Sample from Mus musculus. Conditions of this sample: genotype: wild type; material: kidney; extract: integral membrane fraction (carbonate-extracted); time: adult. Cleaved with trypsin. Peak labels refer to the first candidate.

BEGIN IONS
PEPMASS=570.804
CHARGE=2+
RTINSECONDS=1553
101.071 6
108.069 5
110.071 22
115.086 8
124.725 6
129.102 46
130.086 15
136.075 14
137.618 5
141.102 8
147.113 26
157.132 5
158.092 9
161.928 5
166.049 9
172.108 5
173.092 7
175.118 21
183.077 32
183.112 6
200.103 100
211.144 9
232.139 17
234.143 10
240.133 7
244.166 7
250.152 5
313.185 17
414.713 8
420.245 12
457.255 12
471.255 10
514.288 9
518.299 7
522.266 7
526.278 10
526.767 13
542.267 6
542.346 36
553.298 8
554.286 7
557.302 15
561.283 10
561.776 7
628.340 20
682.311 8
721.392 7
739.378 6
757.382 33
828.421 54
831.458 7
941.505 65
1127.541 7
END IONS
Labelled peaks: 147.113 -> y1 +K; 420.245 -> y4 +SSV; 557.302 -> y5 +H; 628.340 -> y6 +A; 757.382 -> y7 +E; 828.421 -> y8 +A; 414.713 -> y8^2+; 941.505 -> y9 +L; 471.255 -> y9^2+; 200.103 -> b2 +AQ; 313.185 -> b3 +L; 129.102 -> y1-18; 130.086 -> y1-17; 739.378 -> y7-18; 526.278 -> y10-18^2+; 526.767 -> y10-17^2+; 183.077 -> b2-17; 172.108 -> a2; 101.071 -> immonium Q; 110.071 -> immonium H
Ranked matches:
* AQLAEAHSSVK - 99%
Elemental formula: C48H81N15O17
Theoretical neutral mass: 1139.5935 Da
Explained intensity: 63%
Bond coverage: 7 of 10
Protein match: Phospholipid-transporting ATPase IF (Atp11b, Q6DFW5)
Protein's organism: Mus musculus